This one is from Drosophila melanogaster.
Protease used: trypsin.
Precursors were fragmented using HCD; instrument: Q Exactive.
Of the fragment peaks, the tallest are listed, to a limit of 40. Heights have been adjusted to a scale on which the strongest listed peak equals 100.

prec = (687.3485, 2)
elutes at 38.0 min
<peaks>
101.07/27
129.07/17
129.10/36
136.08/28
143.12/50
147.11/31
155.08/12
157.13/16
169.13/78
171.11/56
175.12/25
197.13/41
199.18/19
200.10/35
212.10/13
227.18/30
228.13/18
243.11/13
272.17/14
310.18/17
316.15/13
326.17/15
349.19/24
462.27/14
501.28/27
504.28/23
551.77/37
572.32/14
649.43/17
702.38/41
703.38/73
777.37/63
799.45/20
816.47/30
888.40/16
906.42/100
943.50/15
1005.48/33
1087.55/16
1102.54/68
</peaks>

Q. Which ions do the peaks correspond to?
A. 906.42 y8+ | 1102.54 y10+ | 777.37 y7+ | 171.11 b2+ | 143.12 a2+ | 551.77 y10++ | 1005.48 y9+ | 175.12 y1+ | 504.28 y4+ | 888.40 y8-H2O+ | 326.17 PVE internal

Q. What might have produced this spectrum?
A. GITPVEGTDETVR (secure, 99%)